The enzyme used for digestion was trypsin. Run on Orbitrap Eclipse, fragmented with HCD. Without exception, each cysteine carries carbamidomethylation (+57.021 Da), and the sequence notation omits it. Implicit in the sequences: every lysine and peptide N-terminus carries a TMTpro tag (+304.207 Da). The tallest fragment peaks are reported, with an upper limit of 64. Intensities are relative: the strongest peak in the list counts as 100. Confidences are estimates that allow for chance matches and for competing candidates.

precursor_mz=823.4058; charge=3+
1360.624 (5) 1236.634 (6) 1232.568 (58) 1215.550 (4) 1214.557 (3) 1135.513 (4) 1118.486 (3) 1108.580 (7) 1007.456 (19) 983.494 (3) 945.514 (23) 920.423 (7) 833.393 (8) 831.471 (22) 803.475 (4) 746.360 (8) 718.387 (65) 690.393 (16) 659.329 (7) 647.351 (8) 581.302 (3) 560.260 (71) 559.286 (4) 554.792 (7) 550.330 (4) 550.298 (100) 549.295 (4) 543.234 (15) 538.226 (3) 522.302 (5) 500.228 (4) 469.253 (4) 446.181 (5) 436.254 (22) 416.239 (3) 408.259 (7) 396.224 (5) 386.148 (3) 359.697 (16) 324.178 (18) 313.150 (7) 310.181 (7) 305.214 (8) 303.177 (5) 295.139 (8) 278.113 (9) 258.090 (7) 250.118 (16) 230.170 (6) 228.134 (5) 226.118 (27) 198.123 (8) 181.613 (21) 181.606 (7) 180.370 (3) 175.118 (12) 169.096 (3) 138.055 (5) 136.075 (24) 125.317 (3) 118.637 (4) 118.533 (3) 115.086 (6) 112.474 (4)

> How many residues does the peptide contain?
Its length is 19 residues.

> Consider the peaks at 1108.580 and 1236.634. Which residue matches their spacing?
They sit 128.054 apart, and that matches glutamine (Q) (residue mass 128.059).

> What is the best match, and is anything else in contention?
1) MNPAINYQPQSSSSVPCQR (very strong, 99%)

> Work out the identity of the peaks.
136.075 immonium Y, 169.096 int(PA), 175.118 y1, 198.123 int(QP-CO), 226.118 int(QP), 228.134 int(IN), 250.118 int(NY-CO), 258.090 int(PC), 278.113 int(NY), 295.139 int(PQS-H2O), 303.177 y2, 305.214 intact tag, 313.150 int(PQS), 386.148 int(PCQ), 396.224 int(NPAI), 408.259 a1, 436.254 b1, 446.181 y3-NH3, 522.302 a2, 543.234 y4-NH3, 550.298 b2, 559.286 int(PAINY), 560.260 y4, 647.351 b3, 659.329 y5, 690.393 a4, 718.387 b4, 746.360 y6, 803.475 a5, 831.471 b5, 833.393 y7, 920.423 y8, 945.514 b6, 1007.456 y9, 1108.580 b7, 1118.486 y10-NH3, 1135.513 y10, 1214.557 y11-H2O, 1215.550 y11-NH3, 1232.568 y11, 1236.634 b8, 1360.624 y12

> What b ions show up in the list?
b1, b2, b3, b4, b5, b6, b7 and b8.

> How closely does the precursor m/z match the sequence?
Since the calculated m/z is 823.4042, the error works out to +1.9 ppm.

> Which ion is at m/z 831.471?
The ion observed at m/z 831.471 is b5. It represents the first 5 residues (MNPAI), charge 1+.